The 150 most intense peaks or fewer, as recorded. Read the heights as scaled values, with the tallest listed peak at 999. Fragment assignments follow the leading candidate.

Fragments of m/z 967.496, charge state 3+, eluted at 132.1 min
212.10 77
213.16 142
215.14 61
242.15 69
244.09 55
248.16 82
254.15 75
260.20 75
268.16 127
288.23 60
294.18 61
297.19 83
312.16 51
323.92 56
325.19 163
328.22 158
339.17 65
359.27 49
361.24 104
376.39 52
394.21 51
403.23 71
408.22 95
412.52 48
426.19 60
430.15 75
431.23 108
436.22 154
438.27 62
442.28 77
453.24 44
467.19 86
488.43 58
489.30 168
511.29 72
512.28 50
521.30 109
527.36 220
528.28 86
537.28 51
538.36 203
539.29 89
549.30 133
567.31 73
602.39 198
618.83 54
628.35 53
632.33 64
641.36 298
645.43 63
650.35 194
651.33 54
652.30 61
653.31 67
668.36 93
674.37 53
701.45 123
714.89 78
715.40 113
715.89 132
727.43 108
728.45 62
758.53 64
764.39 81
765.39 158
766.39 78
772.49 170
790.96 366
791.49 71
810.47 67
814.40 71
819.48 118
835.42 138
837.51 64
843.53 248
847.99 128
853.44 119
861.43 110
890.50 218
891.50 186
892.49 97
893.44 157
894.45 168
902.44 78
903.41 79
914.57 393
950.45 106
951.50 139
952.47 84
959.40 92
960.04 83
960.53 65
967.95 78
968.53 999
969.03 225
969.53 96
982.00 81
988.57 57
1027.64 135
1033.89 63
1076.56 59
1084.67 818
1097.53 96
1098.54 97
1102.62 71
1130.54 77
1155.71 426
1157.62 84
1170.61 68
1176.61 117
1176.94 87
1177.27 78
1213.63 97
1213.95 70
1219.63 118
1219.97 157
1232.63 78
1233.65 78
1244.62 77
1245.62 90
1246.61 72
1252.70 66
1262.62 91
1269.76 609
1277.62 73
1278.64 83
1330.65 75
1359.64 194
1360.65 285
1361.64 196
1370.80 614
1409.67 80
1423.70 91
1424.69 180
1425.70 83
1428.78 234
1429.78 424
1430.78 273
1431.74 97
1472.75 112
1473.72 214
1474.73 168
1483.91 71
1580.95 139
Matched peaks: 1360.65 is b12 13C | 1428.78 is y13 | 527.36 is y5 | 890.50 is y8 | 1359.64 is b12 | 891.50 is y8 13C | 894.45 is b8 13C | 765.39 is b7 | 893.44 is b8 | 727.43 is y7 | 950.45 is b9 | 1098.54 is b10 13C | 1097.53 is b10 | 1262.62 is b23-H2O^2 | 1245.62 is b11 13C | 766.39 is b7 13C | 1232.63 is y11 | 714.89 is y13^2 | 1244.62 is b11 | 260.20 is y2 | 1246.61 is b11 13C2 | 652.30 is b6 | 359.27 is y3
Putative peptide: DLHASQIQGFFDIPVDNLYAEPAVLK, probability 0.90
Modifications: none | Share of listed intensity explained: 16% | Bonds covered: 14 of 25 | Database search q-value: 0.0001 | Order not fixed by the main ion series: D1-Q6, P14-V15, D16-L18, A20-E21, P22-A23, L25-K26

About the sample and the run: The sample under study is from Cricetulus griseus. Conditions of this sample: strain: CHO-K1 (monoclonal antibody producing); material: cells; medium: SFM-II; treatment: temperature shift to 31 °C. The protease used was trypsin. How were the spectra acquired? On Orbitrap Eclipse, using HCD.